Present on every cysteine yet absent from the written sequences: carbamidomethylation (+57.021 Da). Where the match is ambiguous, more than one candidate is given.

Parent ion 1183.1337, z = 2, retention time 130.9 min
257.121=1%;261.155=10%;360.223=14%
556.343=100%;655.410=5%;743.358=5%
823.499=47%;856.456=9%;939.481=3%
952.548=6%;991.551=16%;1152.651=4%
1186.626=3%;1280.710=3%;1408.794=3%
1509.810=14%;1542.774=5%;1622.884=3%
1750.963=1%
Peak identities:
* 261.16 = y(2)
* 360.22 = y(3)
* 556.34 = y(5)
* 655.41 = y(6)
* 823.50 = y(8)
* 952.55 = y(9)
* 1152.65 = y(11)
* 1280.71 = y(12)
* 1408.79 = y(13)
* 1509.81 = y(14)
* 1622.88 = y(15)
* 1750.96 = y(16)
* 743.36 = b(7)
* 856.46 = b(8)
* 1542.77 = b(14)
* 939.48 = b(9)-H2O
* 257.12 = internal-QQ
Assignment: VTQQSAQLTQQSLEPAVPVVNK
Confidence: 99%
Modifications: none; Calculated mass: 2364.2649 Da; Bonds covered: 12 of 21; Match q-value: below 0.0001; Taxon: Pseudomonas putida; Stretches of unproven order: V1-A6, S12-L13, P15-A16, P18-V19, N21-K22

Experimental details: The sample under study is from Pseudomonas putida KT2440. Conditions of this sample: strain: PaW85 (KT2440 isogenic); material: whole cells; genotype: rluA deletion; medium: M9 glucose + casamino acids; time: mid-log phase. Enzymatic digestion was performed using trypsin. Spectra from LTQ Orbitrap XL.